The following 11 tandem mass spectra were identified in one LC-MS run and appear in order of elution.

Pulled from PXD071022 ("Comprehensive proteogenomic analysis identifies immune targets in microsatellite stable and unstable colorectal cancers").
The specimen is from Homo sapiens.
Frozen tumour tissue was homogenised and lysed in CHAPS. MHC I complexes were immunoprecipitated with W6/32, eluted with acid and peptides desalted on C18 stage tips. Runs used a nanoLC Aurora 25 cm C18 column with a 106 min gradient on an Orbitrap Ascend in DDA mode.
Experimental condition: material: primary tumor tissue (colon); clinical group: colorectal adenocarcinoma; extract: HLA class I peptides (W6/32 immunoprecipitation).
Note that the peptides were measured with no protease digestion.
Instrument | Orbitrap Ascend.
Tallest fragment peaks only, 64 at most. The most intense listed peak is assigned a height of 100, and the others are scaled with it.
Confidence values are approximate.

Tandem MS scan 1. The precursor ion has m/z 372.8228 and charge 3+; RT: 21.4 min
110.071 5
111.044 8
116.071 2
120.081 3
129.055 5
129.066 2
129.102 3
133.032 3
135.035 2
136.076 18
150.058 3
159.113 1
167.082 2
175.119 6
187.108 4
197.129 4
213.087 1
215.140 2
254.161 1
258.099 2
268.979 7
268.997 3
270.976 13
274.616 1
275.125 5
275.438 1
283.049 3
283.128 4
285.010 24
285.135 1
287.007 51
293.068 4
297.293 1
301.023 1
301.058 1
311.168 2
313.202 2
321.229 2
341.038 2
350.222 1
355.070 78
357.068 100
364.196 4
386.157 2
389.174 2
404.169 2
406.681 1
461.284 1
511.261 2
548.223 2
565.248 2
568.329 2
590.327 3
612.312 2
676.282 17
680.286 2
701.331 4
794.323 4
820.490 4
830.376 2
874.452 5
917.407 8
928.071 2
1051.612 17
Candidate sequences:
#1 HHESGQYQM | 0.90
Modifications: none; Chemical formula: C46H65N15O16S; Theoretical neutral mass: 1115.4454 Da; Source protein: Raftlin-2 (RFTN2, Q52LD8); Neutral mass: 1115.447 Da; Residues the ladder does not order: S4-G5, Y7-Q8
Annotated peaks: y(1) +M (150.058), b(2) +HH (275.125), b(3) +E (404.169), b(5) +SG (548.223), b(5)++ (274.616), b(6) +Q (676.282), b(3)-H2O (386.157), imm H (110.071), imm Y (136.076)

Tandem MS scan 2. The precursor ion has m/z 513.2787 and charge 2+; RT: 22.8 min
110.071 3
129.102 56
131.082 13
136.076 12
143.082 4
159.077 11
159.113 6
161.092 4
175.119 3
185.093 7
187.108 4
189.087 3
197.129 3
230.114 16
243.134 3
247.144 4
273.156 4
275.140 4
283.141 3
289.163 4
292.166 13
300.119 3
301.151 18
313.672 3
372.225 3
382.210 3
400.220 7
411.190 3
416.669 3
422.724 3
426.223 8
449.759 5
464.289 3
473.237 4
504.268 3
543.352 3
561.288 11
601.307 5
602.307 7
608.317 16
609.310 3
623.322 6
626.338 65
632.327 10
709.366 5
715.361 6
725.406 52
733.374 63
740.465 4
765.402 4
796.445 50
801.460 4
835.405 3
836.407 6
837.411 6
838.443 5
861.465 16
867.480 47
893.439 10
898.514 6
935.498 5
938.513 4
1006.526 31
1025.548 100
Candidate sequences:
#1 SAAAVLSHNR | 0.99
Modifications: none; Chemical formula: C42H72N16O14; Theoretical neutral mass: 1024.5414 Da; Source protein: Dolichyl-diphosphooligosaccharide--protein glycosyltransferase subunit 2 (RPN2, P04844); Neutral mass: 1024.543 Da; Residues the ladder does not order: L6-S7
Annotated peaks: y(1) +R (175.119), y(2) +N (289.163), y(3) +H (426.223), y(5) +LS (626.338), y(5)++ (313.672), y(6) +V (725.406), y(7) +A (796.445), y(8) +A (867.480), y(9) +A (938.513), b(2) +SA (159.077), b(3) +A (230.114), b(4) +A (301.151), b(5) +V (400.220), y(5)-NH3 (609.310), b(4)-H2O (283.141), b(5)-H2O (382.210), a(2) (131.082), a(4) (273.156), a(5) (372.225), parent (1025.548), AA internal (143.082), imm H (110.071)

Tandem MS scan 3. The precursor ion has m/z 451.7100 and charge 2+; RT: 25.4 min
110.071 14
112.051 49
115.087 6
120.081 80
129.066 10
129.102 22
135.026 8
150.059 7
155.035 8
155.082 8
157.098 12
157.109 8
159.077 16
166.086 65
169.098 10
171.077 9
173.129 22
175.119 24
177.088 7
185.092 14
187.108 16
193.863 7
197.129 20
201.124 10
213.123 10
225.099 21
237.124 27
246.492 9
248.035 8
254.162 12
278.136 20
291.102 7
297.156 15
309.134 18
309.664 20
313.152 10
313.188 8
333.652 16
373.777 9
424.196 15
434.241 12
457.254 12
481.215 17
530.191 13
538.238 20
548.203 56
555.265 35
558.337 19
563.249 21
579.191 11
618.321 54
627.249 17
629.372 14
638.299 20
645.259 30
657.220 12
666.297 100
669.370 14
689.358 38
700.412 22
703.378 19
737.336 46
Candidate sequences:
#1 SHGAAGGQAF | 0.99
Modifications: none; Chemical formula: C38H55N13O13; Theoretical neutral mass: 901.4042 Da; Source protein: Zinc finger protein 628 (ZNF628, Q5EBL2); Neutral mass: 901.405 Da; Residues the ladder does not order: S1-H2, G3-A5
Annotated peaks: y(1) +F (166.086), y(2) +A (237.124), b(2) +SH (225.099), b(5) +GAA (424.196), b(6) +G (481.215), b(7) +G (538.238), b(8) +Q (666.297), b(8)++ (333.652), b(9) +A (737.336), a(8) (638.299), imm H (110.071), imm F (120.081)

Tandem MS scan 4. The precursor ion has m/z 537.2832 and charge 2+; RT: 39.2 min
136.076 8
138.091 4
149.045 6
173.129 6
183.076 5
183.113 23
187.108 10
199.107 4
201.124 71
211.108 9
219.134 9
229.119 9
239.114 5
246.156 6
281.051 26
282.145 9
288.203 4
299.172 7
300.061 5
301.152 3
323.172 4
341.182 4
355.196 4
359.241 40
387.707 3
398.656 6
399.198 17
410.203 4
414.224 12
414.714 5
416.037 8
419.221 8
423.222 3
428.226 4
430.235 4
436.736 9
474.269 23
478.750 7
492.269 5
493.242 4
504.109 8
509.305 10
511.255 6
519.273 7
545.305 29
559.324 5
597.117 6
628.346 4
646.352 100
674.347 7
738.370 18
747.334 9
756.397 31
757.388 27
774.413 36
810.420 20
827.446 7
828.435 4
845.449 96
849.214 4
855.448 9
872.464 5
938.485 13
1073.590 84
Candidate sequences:
#1 EVAQTADARL | 0.99
Modifications: none; Chemical formula: C44H76N14O17; Theoretical neutral mass: 1072.5513 Da; Source protein: 1-phosphatidylinositol 4,5-bisphosphate phosphodiesterase gamma-1 (PLCG1, P19174); Neutral mass: 1072.552 Da; Residues the ladder does not order: E1-V2, R9-L10
Annotated peaks: y(2) +RL (288.203), y(3) +A (359.241), y(4) +D (474.269), y(5) +A (545.305), y(6) +T (646.352), y(7) +Q (774.413), y(7)++ (387.707), y(8) +A (845.449), b(2) +EV (229.119), y(6)-H2O (628.346), y(7)-H2O (756.397), y(7)-NH3 (757.388), y(8)-H2O (827.446), y(8)-H2O++ (414.224), y(8)-NH3++ (414.714), b(2)-H2O (211.108), b(3)-H2O (282.145), b(4)-H2O (410.203), b(5)-H2O (511.255), a(2) (201.124), VAQ internal (299.172), AQT internal (301.152)

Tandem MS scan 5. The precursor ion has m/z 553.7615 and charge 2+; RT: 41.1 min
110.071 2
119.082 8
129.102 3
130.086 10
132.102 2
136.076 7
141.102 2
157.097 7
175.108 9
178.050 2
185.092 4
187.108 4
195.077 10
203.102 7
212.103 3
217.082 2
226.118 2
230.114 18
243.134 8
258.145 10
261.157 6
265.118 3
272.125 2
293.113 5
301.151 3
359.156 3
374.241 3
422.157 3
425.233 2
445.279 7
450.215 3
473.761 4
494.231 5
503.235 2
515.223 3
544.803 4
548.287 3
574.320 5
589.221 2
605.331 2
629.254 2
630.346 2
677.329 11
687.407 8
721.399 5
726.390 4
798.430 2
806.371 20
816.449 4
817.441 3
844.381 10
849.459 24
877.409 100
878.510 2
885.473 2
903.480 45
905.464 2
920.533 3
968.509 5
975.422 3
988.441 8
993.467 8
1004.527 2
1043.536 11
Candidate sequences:
#1 TQAEEREMI | 0.99
Modifications: none; Chemical formula: C44H75N13O18S; Theoretical neutral mass: 1105.5074 Da; Source protein: AP-1 complex subunit gamma-1 (AP1G1, O43747); Neutral mass: 1105.508 Da; Residues the ladder does not order: R6-E7
Annotated peaks: y(1) +I (132.102), y(4) +REM (548.287), y(5) +E (677.329), y(6) +E (806.371), y(7) +A (877.409), y(8)++ +Q (503.235), b(2) +TQ (230.114), b(3) +A (301.151), b(7) (844.381), b(8) +M (975.422), y(8)-NH3 (988.441), y(8)-H2O++ (494.231), b(2)-H2O (212.103)
Probable second peptide in the scan: TTSELEAINK (2+, m/z 553.29): b(2) (203.102), y(2) (261.157), y(3) (374.241), y(4) (445.279), y(5) (574.320), y(6) (687.407), y(7) (816.449), y(8) (903.480), y(9) (1004.527)

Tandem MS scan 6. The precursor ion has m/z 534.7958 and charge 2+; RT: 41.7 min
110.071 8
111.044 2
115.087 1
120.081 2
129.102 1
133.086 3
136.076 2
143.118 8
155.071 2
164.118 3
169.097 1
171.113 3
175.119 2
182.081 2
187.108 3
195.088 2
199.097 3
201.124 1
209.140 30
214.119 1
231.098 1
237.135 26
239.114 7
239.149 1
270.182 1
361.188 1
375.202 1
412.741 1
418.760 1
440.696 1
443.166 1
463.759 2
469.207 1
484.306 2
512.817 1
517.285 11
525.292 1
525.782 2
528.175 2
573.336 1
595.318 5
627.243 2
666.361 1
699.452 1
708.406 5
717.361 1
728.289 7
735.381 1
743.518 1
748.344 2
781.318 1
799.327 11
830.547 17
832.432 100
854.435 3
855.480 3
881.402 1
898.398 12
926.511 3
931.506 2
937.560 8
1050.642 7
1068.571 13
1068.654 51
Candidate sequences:
#1 AAAFIYEKR | 0.90
Modifications: none; Chemical formula: C50H77N13O13; Theoretical neutral mass: 1067.5764 Da; Source protein: Transmembrane protein 176A (TMEM176A, Q96HP8); Neutral mass: 1067.577 Da; Residues the ladder does not order: Y6-K8
Annotated peaks: y(1) +R (175.119), y(4) +YEK (595.318), y(5) +I (708.406), y(6) +F (855.480), y(7) +A (926.511), y(7)++ (463.759), b(3) +AAA (214.119), b(4) +F (361.188), a(2) (115.087), imm F (120.081), imm Y (136.076)

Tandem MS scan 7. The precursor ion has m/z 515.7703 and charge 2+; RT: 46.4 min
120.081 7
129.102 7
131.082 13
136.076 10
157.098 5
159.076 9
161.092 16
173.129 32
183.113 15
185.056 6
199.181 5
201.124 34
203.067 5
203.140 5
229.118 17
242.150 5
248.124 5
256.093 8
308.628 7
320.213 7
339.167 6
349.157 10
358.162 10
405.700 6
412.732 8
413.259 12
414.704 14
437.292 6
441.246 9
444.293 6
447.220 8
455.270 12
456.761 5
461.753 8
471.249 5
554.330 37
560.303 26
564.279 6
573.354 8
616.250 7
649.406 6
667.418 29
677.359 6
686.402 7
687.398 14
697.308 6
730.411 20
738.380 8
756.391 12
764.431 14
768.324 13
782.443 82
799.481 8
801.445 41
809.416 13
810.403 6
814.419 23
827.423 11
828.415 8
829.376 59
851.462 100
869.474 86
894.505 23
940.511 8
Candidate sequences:
#1 EHDPHVLLA | 0.90
Modifications: none; Chemical formula: C46H71N13O14; Theoretical neutral mass: 1029.5243 Da; Source protein: Pre-mRNA-processing factor 6 (PRPF6, O94906); Neutral mass: 1029.526 Da; Residues the ladder does not order: E1-H2, P4-H5
Annotated peaks: y(2) +LA (203.140), y(6) (649.406), y(7) +D (764.431), b(5) (616.250), b(5)++ (308.628), b(6)++ +V (358.162), b(7)++ +L (414.704), b(8)++ +L (471.249), b(6)-H2O (697.308), b(6)-H2O++ (349.157), b(7)-H2O++ (405.700)
Probable second peptide in the scan: SPKQILDSAA (2+, m/z 515.28): y(2) (161.092), y(3) (248.124), b(4) (441.246), b(5) (554.330), b(6) (667.418), b(7) (782.443), b(8) (869.474), b(9) (940.511)

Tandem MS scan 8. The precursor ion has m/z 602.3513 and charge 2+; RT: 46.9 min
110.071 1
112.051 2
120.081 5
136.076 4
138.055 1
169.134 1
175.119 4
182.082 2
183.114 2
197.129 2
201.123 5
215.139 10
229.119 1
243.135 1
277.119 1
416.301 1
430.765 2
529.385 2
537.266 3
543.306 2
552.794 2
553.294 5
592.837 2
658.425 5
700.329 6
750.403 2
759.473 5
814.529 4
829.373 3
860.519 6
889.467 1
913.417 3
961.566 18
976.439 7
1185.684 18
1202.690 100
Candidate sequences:
#1 EITTTEIIKR | 0.99
Modifications: none; Chemical formula: C52H94N14O18; Theoretical neutral mass: 1202.6871 Da; Source protein: Nucleosome-remodeling factor subunit BPTF (BPTF, Q12830); Neutral mass: 1202.688 Da; Residues the ladder does not order: E1-I2, I8-K9
Annotated peaks: y(1) +R (175.119), y(3) +IK (416.301), y(4) +I (529.385), y(5) +E (658.425), y(6) +T (759.473), y(7) +T (860.519), y(7)++ (430.765), y(8) +T (961.566), b(2) +EI (243.135), a(2) (215.139)

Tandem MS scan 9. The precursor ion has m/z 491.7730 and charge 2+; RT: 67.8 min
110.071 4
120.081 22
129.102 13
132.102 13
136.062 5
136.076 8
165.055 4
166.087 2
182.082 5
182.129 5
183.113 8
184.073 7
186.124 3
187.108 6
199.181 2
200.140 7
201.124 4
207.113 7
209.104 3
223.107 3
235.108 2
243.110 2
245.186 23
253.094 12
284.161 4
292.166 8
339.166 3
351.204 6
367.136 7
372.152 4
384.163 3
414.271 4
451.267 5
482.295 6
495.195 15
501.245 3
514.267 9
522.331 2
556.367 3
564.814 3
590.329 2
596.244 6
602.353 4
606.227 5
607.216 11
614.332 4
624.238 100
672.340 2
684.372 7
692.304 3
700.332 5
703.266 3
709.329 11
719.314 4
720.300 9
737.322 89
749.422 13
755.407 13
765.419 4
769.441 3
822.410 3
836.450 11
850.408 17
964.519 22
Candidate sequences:
#1 QVAGIYKGF | 0.90
Modifications: none; Chemical formula: C47H71N11O12; Theoretical neutral mass: 981.5284 Da; Source protein: Breast cancer metastasis-suppressor 1 (BRMS1, Q9HCU9); Neutral mass: 981.531 Da; Residues the ladder does not order: Q1-V2, G4-I5
Annotated peaks: y(1) +F (166.087), y(2) +G (223.107), y(3) +K (351.204), y(4) +Y (514.267), y(6) +GI (684.372), y(7) +A (755.407), b(4)-NH3 (339.166), b(5)-H2O (451.267), b(6)-H2O (614.332), a(2) (200.140), imm F (120.081), imm Y (136.076)

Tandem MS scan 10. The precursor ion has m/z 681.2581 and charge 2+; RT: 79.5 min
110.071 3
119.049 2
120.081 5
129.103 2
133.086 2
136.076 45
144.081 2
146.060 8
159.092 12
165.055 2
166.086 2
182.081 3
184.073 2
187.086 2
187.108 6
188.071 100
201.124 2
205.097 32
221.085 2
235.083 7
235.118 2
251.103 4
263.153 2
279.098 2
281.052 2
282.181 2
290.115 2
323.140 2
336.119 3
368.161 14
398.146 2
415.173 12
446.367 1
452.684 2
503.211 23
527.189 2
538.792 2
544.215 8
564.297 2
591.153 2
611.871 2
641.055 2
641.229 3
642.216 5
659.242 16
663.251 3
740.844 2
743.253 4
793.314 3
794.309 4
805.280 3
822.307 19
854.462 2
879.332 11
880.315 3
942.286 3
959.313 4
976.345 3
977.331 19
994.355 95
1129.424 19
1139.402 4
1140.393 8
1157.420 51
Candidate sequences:
#1 NHYEDYGDYW | 0.99
Modifications: none; Chemical formula: C63H72N14O21; Theoretical neutral mass: 1360.4996 Da; Source protein: Angiotensin-converting enzyme 2 (ACE2, Q9BYF1); Neutral mass: 1360.502 Da; Residues the ladder does not order: N1-Y3
Annotated peaks: y(1) +W (205.097), y(2) +Y (368.161), b(3) +NHY (415.173), b(4) +E (544.215), b(5) +D (659.242), b(6) +Y (822.307), b(7) +G (879.332), b(8) +D (994.355), b(9) +Y (1157.420), y(1)-H2O (187.086), b(2)-NH3 (235.083), b(3)-NH3 (398.146), b(4)-NH3 (527.189), b(5)-H2O (641.229), b(5)-NH3 (642.216), b(6)-NH3 (805.280), b(8)-H2O (976.345), b(8)-NH3 (977.331), b(9)-H2O (1139.402), b(9)-NH3 (1140.393), a(6) (794.309), a(9) (1129.424), DY-CO internal (251.103), DY internal (279.098), DYG internal (336.119), imm H (110.071), imm Y (136.076), imm W (159.092)

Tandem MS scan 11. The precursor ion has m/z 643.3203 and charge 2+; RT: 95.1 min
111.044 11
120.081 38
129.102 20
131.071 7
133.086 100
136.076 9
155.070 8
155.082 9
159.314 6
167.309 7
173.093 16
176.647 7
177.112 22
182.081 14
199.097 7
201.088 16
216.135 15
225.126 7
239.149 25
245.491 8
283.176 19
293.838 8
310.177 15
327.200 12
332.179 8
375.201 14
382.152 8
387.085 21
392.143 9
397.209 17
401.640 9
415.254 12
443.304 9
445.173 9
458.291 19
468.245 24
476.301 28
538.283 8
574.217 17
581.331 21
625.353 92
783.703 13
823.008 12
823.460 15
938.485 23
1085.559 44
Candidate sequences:
#1 EAFDELLASKY | 0.99
Modifications: none; Chemical formula: C59H88N12O20; Theoretical neutral mass: 1284.6238 Da; Source protein: Regulator of G-protein signaling 2 (RGS2, P41220); Neutral mass: 1284.626 Da; Residues the ladder does not order: E1-A2, E5-L6
Annotated peaks: y(1) +Y (182.081), y(2) +K (310.177), y(3) +S (397.209), y(4) +A (468.245), y(5) +L (581.331), y(7) +EL (823.460), y(8) +D (938.485), y(9) +F (1085.559), b(2) +EA (201.088), b(4)-H2O (445.173), b(5)-H2O (574.217), a(2) (173.093), FDE internal (392.143), imm F (120.081), imm Y (136.076)